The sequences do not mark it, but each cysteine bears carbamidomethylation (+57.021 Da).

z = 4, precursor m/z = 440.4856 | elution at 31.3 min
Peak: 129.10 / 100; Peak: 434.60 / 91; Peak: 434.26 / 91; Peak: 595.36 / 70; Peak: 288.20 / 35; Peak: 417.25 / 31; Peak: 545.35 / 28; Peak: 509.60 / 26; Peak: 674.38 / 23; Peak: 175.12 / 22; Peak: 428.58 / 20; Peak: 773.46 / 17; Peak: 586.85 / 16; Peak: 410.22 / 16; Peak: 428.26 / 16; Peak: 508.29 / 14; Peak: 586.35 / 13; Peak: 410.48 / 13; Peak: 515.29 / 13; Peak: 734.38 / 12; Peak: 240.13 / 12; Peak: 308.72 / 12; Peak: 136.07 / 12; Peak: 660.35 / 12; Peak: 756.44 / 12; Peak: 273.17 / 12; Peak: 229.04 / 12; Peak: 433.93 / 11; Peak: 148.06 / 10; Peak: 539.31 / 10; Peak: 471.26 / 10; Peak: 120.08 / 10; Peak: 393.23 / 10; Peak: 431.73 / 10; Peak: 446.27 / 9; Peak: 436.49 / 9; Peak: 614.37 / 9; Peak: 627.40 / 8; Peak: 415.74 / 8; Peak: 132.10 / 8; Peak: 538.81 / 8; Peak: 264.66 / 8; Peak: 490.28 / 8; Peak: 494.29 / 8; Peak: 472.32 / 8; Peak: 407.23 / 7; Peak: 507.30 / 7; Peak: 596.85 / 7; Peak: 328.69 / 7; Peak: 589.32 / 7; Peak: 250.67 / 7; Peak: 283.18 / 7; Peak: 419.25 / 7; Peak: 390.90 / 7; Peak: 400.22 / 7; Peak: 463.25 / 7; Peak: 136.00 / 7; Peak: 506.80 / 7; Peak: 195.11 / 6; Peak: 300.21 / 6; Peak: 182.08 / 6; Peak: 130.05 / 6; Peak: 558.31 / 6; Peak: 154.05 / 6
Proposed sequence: KQKEEGLQASAEKAEL (very likely)
Modified residues: none | Elemental formula: C74H127N21O28 | Theoretical neutral mass: 1757.9159 Da | Explained intensity: 6% | Cleavages seen: 5 of 15 | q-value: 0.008 | From protein: Ankyrin-2 (ANK2, Q01484) | Protein positions: 1713-1728 | Organism: Homo sapiens | Observed mass: 1757.913 Da
Assignments: 132.10 y(1), 589.32 y(5), 660.35 y(6), 407.23 b(7)^2+, 471.26 b(8)^2+, 240.13 b(2)-17, 120.08 b(2)-18^2+

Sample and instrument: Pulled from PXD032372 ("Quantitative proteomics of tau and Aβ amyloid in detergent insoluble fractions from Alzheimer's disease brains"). The sample originates from Homo sapiens. Digestion protease: Lys-N. Mass spectrometer: Orbitrap Eclipse. Fragmentation method: HCD.